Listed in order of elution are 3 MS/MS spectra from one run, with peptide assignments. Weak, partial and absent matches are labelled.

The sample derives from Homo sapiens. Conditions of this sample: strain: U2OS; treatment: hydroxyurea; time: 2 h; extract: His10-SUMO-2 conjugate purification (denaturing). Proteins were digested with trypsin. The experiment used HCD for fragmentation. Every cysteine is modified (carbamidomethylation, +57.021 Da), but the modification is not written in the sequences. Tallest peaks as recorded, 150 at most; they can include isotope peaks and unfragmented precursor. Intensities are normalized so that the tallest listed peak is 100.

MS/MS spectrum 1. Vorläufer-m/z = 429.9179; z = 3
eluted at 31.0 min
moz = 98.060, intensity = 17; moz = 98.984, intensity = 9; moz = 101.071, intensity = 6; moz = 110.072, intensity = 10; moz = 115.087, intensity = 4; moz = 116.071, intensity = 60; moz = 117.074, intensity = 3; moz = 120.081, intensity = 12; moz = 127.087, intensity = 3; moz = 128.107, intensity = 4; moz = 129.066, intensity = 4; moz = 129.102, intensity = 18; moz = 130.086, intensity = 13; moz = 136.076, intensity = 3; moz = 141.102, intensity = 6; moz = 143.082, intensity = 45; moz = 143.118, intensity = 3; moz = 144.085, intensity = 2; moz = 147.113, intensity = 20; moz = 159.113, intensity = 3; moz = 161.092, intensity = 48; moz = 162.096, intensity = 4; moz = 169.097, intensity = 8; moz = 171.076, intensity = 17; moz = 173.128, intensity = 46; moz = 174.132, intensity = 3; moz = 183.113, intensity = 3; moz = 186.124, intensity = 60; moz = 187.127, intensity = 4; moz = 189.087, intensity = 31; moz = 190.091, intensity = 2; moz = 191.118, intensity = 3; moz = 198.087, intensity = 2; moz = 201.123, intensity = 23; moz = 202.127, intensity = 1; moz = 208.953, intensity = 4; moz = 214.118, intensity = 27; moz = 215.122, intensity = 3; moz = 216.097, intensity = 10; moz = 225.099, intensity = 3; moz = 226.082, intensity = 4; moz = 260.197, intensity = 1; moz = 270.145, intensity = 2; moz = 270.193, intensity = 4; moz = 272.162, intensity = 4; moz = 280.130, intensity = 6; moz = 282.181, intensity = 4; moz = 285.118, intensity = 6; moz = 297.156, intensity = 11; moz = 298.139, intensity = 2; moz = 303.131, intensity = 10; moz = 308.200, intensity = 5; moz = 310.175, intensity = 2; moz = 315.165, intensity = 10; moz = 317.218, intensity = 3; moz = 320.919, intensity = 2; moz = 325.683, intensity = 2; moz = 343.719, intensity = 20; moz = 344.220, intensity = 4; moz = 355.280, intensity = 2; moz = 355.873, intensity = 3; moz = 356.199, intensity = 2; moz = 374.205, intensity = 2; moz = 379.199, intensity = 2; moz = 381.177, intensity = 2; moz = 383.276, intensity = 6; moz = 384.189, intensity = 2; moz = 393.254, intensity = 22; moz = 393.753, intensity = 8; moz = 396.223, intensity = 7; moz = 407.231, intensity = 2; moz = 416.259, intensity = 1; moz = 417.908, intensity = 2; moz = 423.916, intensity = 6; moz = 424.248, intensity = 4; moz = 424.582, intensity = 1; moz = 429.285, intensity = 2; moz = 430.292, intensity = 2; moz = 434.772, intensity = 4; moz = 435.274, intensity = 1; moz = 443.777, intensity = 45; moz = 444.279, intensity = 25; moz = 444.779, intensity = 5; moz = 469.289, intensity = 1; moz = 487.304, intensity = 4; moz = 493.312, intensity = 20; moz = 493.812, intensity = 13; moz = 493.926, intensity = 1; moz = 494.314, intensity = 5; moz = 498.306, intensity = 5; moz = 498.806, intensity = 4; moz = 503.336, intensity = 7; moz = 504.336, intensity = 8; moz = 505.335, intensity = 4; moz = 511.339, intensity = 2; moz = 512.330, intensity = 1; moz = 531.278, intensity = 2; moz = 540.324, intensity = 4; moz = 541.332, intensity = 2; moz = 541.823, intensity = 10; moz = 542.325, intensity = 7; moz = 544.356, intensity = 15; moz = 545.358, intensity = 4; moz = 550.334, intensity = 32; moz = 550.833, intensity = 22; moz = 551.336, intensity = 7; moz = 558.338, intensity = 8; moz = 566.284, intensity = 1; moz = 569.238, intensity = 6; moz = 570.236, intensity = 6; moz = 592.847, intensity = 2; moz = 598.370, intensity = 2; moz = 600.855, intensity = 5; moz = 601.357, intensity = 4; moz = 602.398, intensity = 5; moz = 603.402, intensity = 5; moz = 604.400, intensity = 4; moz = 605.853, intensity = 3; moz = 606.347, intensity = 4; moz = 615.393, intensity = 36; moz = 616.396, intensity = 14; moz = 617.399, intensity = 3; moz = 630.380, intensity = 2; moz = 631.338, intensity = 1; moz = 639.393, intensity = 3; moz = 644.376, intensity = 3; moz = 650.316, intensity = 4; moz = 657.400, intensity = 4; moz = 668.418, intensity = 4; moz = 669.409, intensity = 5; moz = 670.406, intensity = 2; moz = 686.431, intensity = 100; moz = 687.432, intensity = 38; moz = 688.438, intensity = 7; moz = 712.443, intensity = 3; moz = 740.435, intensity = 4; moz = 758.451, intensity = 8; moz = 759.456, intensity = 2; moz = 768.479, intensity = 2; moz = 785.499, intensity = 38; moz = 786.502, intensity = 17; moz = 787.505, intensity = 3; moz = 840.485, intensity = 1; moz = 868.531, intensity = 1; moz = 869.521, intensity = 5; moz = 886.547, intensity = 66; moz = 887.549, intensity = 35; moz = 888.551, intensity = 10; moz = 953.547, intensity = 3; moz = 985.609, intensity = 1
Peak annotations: 147.113 -> y1 +K, 260.197 -> y2 +I, 317.218 -> y3 +G, 159.113 -> y3++, 544.356 -> y5 +AR, 615.393 -> y6 +A, 308.200 -> y6++, 686.431 -> y7 +A, 343.719 -> y7++, 785.499 -> y8 +V, 393.254 -> y8++, 886.547 -> y9 +T, 443.777 -> y9++, 985.609 -> y10 +V, 493.312 -> y10++, 550.334 -> y11++ +N, 600.855 -> y12++ +T, 189.087 -> b2 +ST, 303.131 -> b3 +N, 129.102 -> y1-H2O, 130.086 -> y1-NH3, 598.370 -> y6-NH3, 669.409 -> y7-NH3, 768.479 -> y8-NH3, 868.531 -> y9-H2O, 869.521 -> y9-NH3, 434.772 -> y9-H2O++, 541.823 -> y11-NH3++, 171.076 -> b2-H2O, 285.118 -> b3-H2O, 384.189 -> b4-H2O, 161.092 -> a2, 423.916 -> prec-H2O+++, 644.376 -> prec++, 115.087 -> int(AA-CO), 143.082 -> int(AA), 173.128 -> int(VT-CO), 183.113 -> int(VT-H2O), 186.124 -> int(NV-CO), 198.087 -> int(TN-H2O), 201.123 -> int(VT), 214.118 -> int(NV), 216.097 -> int(TN), 272.162 -> int(TVA), 297.156 -> int(TNV-H2O), 315.165 -> int(TNV), 144.085 -> int(AA) 13C, 162.096 -> a2 13C, 174.132 -> int(VT-CO) 13C, 187.127 -> int(NV-CO) 13C, 190.091 -> b2 13C, 202.127 -> int(VT) 13C, 215.122 -> int(NV) 13C, 344.220 -> y7++ 13C, 393.753 -> y8++ 13C, 424.248 -> prec-H2O+++ 13C, 424.582 -> prec-H2O+++ 13C2, 435.274 -> y9-H2O++ 13C, 444.279 -> y9++ 13C, 444.779 -> y9++ 13C2, 493.812 -> y10++ 13C, 494.314 -> y10++ 13C2, 542.325 -> y11-NH3++ 13C, 545.358 -> y5 13C, 550.833 -> y11++ 13C, 551.336 -> y11++ 13C2, 601.357 -> y12++ 13C, 616.396 -> y6 13C, 617.399 -> y6 13C2, 687.432 -> y7 13C, 688.438 -> y7 13C2, 786.502 -> y8 13C, 787.505 -> y8 13C2, 887.549 -> y9 13C, 888.551 -> y9 13C2
Potential peptides:
1. STNVTVAAARGIK: 99%
Modifications: none
Mass error: +0.9 ppm
Matched intensity: 76%
Source protein: DBIRD complex subunit ZNF326 (ZNF326, Q5BKZ1)
Species: Homo sapiens
Precursor neutral mass: 1286.732 Da
Residues whose order the peaks leave open: A9-R10

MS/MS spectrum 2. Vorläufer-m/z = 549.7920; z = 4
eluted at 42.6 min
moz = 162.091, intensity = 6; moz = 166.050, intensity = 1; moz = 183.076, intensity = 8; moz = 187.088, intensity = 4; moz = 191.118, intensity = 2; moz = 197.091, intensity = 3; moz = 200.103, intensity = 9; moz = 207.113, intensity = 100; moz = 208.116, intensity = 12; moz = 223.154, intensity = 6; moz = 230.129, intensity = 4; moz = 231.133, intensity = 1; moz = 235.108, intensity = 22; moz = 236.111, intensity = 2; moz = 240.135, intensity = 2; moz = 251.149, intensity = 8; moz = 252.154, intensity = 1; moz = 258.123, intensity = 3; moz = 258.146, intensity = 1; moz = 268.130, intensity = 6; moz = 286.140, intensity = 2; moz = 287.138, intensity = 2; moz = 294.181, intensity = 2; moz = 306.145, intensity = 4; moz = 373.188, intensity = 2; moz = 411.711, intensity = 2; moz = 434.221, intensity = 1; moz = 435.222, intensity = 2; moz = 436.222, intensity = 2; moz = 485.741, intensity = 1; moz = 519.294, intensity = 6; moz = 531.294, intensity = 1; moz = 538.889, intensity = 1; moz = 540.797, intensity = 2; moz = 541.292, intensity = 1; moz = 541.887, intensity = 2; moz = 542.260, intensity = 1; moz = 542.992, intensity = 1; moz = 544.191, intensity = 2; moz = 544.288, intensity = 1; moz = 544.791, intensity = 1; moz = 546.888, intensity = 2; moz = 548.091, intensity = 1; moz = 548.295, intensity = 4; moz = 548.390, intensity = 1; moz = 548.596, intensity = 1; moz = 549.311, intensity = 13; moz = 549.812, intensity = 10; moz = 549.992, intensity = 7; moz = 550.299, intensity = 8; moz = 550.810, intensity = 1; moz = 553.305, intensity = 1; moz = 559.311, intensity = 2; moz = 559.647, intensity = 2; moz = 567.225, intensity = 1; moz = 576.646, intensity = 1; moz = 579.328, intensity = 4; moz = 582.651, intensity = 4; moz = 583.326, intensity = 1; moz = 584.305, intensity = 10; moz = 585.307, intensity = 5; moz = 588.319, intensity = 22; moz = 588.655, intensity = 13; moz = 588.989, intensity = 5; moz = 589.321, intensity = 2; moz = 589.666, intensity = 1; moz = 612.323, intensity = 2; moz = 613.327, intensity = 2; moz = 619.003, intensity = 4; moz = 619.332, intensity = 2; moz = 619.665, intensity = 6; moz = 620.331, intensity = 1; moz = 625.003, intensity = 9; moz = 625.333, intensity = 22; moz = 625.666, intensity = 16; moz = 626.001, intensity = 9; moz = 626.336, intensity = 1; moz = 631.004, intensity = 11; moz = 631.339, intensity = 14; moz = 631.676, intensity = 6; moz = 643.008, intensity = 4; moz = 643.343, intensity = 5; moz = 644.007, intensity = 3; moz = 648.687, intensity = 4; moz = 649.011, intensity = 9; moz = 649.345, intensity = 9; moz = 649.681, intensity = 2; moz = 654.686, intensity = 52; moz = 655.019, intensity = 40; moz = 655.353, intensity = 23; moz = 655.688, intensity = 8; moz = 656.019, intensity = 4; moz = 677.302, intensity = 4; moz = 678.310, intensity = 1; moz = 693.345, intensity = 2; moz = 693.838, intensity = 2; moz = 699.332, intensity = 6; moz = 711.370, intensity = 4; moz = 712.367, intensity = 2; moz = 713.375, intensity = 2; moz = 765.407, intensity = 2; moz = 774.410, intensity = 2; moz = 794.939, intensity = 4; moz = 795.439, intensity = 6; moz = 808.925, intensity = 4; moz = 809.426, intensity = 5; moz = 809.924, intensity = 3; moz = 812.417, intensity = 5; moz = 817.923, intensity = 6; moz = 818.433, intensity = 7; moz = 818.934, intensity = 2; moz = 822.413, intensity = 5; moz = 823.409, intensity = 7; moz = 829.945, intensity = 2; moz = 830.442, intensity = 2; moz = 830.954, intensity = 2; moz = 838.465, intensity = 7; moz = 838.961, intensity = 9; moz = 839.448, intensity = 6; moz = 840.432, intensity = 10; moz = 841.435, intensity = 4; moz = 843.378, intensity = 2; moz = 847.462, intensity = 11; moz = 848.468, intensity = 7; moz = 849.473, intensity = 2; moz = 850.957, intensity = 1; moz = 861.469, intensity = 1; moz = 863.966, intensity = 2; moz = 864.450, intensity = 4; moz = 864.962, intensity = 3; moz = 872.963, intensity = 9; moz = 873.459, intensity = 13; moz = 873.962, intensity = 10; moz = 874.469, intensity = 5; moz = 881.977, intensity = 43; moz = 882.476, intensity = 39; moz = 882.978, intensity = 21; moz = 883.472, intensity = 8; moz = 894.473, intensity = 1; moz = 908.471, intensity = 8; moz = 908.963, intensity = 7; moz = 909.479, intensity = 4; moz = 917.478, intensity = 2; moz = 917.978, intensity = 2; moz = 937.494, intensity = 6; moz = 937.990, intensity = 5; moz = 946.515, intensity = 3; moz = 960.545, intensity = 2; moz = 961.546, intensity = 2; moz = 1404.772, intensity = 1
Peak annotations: 434.221 -> y4, 286.140 -> y5++ +H, 794.939 -> y13++, 838.465 -> y14++ +S, 559.311 -> y14+++, 631.004 -> y16+++ +QS, 654.686 -> y17+++ +A, 235.108 -> b2 +SF, 306.145 -> b3 +A, 881.977 -> b15++, 588.319 -> b15+++, 258.146 -> y2-H2O, 829.945 -> y14-NH3++, 937.494 -> y16-NH3++, 872.963 -> b15-H2O++, 873.459 -> b15-NH3++, 207.113 -> a2, 200.103 -> int(AQ), 223.154 -> int(IH-CO), 251.149 -> int(IH), 208.116 -> a2 13C, 236.111 -> b2 13C, 252.154 -> int(IH) 13C, 559.647 -> y14+++ 13C, 588.655 -> b15+++ 13C, 588.989 -> b15+++ 13C2, 589.321 -> b15+++ 13C3, 631.339 -> y16+++ 13C, 631.676 -> y16+++ 13C2, 655.019 -> y17+++ 13C, 655.353 -> y17+++ 13C2, 655.688 -> y17+++ 13C3, 795.439 -> y13++ 13C, 830.442 -> y14-NH3++ 13C, 838.961 -> y14++ 13C, 873.962 -> b15-NH3++ 13C, 874.469 -> b15-NH3++ 13C2, 882.476 -> b15++ 13C, 882.978 -> b15++ 13C2, 937.990 -> y16-NH3++ 13C
Potential peptides:
1. SFAQSSGLVRHWRIHTGEK: 90%
Modifications: none
Mass error: +1.9 ppm
Matched intensity: 56%
Source protein: Zinc finger protein with KRAB and SCAN domains 8 (ZKSCAN8, Q15776)
Species: Homo sapiens
Precursor neutral mass: 2195.139 Da
Residues whose order the peaks leave open: S1-F2, Q4-S5, G7-I14, T16-K19

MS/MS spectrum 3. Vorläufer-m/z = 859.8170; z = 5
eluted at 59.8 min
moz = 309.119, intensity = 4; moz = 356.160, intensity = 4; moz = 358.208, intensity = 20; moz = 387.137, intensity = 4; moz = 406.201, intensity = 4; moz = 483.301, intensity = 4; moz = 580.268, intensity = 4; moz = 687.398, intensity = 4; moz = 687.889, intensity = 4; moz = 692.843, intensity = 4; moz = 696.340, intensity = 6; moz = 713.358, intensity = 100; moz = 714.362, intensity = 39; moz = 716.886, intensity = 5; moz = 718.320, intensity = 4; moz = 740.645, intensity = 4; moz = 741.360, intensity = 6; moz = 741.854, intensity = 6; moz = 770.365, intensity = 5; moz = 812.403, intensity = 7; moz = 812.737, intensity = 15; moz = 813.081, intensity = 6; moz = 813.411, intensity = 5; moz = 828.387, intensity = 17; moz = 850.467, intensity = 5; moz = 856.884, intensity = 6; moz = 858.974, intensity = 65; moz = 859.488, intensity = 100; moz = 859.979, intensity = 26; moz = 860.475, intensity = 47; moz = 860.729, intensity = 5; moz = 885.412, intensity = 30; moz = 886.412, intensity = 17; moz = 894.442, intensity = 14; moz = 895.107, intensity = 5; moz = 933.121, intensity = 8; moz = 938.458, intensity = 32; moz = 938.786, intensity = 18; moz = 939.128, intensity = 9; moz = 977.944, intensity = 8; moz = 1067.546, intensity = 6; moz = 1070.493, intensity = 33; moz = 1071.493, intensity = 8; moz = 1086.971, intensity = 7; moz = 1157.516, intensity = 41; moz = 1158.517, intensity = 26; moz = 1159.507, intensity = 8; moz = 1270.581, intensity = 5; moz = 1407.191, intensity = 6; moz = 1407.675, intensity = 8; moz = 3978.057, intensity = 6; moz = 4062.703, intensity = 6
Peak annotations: 358.208 -> y3 +PNK, 713.358 -> y7, 828.387 -> y8 +D, 885.412 -> y9 +G, 1070.493 -> y11 +GQ, 1157.516 -> y12 +S, 1270.581 -> y13 +L, 741.360 -> y15++ +PN, 406.201 -> b3 +IEY, 1067.546 -> b18++, 812.403 -> b20+++ +WD, 1407.191 -> b23++ +YTN, 938.458 -> b23+++, 696.340 -> y7-NH3, 714.362 -> y7 13C, 812.737 -> b20+++ 13C, 886.412 -> y9 13C, 938.786 -> b23+++ 13C, 939.128 -> b23+++ 13C2, 1071.493 -> y11 13C, 1158.517 -> y12 13C
Potential peptides:
1. IEYAKPTRLNVFKNDQDTWDYTNPNLSGQGDPGSNPNK via the M+1 peak: 80%
Precursor neutral mass: 4294.049 Da (M+1 peak)